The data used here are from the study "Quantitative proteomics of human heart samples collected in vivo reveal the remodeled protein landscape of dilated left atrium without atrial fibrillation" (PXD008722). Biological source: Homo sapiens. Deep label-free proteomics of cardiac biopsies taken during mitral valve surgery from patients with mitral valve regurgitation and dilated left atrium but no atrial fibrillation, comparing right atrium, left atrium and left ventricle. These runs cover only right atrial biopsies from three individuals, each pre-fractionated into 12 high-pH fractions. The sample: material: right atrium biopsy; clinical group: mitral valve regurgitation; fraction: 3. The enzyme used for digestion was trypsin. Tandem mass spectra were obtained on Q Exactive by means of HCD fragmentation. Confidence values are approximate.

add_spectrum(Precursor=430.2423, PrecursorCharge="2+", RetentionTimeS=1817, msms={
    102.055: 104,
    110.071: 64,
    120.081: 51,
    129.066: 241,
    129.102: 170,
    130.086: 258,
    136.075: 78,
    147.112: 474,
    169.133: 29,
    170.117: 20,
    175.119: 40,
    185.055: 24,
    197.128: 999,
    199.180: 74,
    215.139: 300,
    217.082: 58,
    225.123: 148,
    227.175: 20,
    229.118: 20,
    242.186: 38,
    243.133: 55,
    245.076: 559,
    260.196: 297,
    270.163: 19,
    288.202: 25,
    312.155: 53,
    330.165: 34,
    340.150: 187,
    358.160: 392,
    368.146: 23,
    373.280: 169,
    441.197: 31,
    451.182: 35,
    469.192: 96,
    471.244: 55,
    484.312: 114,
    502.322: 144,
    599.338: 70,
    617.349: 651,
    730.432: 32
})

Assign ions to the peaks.
y1 +K: 147.11
y2 +I: 260.20
y3 +L: 373.28
y4 +E: 502.32
y5 +D: 617.35
y6 +I: 730.43
b2 +EI: 243.13
b3 +D: 358.16
y1-H2O: 129.10
y1-NH3: 130.09
y2-H2O: 242.19
y4-H2O: 484.31
y5-H2O: 599.34
b2-H2O: 225.12
b3-H2O: 340.15
b4-H2O: 469.19
a1: 102.06
a2: 215.14
a3: 330.17
LI-CO internal: 199.18
DE-CO internal: 217.08
LI internal: 227.18
ID internal: 229.12
DE internal: 245.08
IDEL internal: 471.24

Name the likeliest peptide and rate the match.
EIDELIK (fairly confident)